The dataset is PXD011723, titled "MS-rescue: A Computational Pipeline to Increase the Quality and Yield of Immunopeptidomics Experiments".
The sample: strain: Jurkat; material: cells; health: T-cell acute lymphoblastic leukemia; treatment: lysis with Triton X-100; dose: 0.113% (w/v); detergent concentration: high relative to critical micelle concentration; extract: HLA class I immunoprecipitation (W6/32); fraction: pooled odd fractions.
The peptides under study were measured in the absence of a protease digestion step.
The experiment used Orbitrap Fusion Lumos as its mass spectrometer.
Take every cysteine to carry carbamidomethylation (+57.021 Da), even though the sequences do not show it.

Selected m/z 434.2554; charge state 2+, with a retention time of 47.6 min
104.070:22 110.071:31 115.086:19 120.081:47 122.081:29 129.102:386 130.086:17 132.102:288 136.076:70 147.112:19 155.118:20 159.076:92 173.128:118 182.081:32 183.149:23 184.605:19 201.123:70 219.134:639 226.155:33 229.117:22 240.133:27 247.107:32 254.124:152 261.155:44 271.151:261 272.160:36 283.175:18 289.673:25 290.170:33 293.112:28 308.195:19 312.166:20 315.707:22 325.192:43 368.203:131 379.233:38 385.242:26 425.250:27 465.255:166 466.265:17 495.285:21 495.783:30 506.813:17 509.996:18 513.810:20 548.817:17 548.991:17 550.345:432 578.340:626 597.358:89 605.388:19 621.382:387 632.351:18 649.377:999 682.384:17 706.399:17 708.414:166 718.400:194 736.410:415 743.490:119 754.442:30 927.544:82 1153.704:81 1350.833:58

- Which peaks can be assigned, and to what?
  132.10 is y1+, 219.13 is y2+, 290.17 is y3+, 597.36 is y6+, 271.15 is b2+, 368.20 is b3+, 465.26 is b4+, 578.34 is b5+, 289.67 is b5++, 649.38 is b6+, 325.19 is b6++, 736.41 is b7+, 201.12 is y2-H2O+, 272.16 is y3-H2O+, 385.24 is y4-H2O+, 254.12 is b2-NH3+, 632.35 is b6-NH3+, 718.40 is b7-H2O+, 550.35 is a5+, 621.38 is a6+, 708.41 is a7+, 425.25 is precursor-H2O++, 159.08 is internal-AS, 308.20 is internal-PPI, 379.23 is internal-PPIA, 466.27 is internal-PPIAS

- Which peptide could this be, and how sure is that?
  NRPPIASL, very high, 99%

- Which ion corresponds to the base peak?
  Ion: b6+. m/z: 649.377. Corresponds to the first 6 residues (NRPPIA), charge 1+.

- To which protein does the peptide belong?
  Kinesin-like protein KIF14 (KIF14, Q15058), residues 217 to 224.